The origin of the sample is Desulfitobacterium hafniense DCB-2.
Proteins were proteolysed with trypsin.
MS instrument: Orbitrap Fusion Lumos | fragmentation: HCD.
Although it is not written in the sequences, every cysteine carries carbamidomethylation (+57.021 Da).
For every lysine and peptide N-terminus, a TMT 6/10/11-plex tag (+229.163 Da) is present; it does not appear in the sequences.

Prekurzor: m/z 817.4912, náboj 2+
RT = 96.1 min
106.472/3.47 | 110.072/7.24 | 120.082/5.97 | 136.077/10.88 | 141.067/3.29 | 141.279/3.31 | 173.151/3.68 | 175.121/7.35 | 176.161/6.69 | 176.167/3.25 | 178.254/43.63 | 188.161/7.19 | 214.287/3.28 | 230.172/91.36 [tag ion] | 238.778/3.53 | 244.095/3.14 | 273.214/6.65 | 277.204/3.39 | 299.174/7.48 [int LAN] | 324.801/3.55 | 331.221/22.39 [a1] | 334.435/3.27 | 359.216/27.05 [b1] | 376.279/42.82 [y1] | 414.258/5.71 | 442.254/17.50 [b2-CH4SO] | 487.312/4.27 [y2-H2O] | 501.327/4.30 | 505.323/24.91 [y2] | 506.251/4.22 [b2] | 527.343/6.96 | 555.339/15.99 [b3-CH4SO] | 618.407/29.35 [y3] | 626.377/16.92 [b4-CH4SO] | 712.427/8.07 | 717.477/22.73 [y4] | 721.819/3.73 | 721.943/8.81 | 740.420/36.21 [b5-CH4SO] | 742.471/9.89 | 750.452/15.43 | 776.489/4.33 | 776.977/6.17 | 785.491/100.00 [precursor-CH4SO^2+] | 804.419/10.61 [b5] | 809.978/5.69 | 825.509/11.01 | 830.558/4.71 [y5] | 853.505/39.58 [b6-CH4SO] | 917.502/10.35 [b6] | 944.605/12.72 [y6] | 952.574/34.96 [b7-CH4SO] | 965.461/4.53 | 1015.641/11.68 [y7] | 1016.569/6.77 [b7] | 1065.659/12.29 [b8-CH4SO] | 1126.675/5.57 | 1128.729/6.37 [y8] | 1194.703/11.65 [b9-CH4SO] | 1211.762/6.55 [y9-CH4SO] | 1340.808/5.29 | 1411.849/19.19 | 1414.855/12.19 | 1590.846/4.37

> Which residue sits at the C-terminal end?
Lysine [K].

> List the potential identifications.
EM[Oxidation]LANLVIEK, 99%